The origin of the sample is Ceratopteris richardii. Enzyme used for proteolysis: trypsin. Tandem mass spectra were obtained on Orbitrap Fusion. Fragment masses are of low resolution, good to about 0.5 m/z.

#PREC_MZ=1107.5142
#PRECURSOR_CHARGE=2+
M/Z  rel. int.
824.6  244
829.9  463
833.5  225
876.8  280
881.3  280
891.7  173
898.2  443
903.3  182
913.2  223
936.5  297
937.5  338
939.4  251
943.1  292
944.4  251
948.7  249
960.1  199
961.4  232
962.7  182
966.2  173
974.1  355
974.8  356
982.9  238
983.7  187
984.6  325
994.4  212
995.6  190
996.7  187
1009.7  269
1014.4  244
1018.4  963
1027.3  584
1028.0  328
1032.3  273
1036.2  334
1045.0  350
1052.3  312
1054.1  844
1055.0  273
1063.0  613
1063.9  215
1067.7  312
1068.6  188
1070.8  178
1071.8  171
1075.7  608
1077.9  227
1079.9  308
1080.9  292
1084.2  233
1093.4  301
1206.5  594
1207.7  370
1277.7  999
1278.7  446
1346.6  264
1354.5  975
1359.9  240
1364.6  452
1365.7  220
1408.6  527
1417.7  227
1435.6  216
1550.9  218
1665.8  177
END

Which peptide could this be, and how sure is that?
LGAM(+15.99)HPEELVLASADDETSAAA - very strong

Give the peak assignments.
881.3 b8; 937.5 y10; 994.4 b9; 1093.4 b10; 1206.5 b11; 1207.7 b11 isotope; 1277.7 b12; 1278.7 b12 isotope; 1346.6 b13-H2O; 1364.6 b13; 1365.7 b13 isotope; 1417.7 b14-H2O; 1435.6 b14; 1665.8 b16

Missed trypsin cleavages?
No site was missed.

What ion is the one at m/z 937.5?
m/z 937.5 = y10; the last 10 residues (SADDETSAAA), charge 1+.